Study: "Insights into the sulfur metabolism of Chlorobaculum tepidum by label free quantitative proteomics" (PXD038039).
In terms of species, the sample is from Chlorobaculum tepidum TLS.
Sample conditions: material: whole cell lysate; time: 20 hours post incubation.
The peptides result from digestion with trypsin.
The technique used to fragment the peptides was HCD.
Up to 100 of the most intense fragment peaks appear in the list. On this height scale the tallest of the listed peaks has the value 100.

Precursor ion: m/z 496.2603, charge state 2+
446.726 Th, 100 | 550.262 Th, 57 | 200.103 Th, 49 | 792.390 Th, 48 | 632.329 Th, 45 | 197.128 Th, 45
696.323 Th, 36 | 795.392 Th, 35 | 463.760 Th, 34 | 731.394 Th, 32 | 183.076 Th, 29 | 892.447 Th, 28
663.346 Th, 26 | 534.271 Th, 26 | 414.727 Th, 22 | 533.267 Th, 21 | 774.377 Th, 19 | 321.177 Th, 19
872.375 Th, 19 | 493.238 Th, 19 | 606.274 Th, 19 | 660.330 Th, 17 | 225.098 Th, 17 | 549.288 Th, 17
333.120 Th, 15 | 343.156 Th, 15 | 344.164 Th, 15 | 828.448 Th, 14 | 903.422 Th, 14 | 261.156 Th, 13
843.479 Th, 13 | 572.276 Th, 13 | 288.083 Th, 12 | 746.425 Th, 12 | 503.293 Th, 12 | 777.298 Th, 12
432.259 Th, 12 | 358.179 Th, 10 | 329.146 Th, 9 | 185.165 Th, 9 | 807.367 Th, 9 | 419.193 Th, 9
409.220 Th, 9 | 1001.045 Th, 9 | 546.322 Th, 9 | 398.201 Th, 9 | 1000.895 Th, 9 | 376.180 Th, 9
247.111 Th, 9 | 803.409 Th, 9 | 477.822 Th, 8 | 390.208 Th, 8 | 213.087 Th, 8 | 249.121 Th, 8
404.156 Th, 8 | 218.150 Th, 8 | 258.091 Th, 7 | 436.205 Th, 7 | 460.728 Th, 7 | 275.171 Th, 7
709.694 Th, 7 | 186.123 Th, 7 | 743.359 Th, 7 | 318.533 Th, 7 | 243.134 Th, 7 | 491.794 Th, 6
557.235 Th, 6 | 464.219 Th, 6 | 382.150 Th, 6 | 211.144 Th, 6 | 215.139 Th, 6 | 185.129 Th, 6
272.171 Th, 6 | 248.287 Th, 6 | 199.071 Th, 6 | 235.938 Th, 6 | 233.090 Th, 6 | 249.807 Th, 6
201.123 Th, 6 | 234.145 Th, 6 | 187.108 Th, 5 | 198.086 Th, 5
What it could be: {"VPVM(ox)IDSSK": "high, 99%"}
Modifications: oxidation on M4 | Elemental formula: C42H74N10O15S | Theoretical neutral mass: 990.5056 Da | Share of listed intensity explained: 35% | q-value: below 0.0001 | Organism: Chlorobaculum tepidum | Stretches of unproven order: S8-K9
What each peak is: b2 197.13 | y2 234.15 | y3 321.18 | internal PVM(ox) 344.16 | y7^2 398.20 | y8-CH4SO^2 414.73 | y4 436.21 | y8^2 446.73 | y5 549.29 | internal PVM(ox)ID 572.28 | y6-CH4SO 632.33 | y6 696.32 | y7-CH4SO 731.39 | y7 795.39 | y8-CH4SO 828.45 | y8 892.45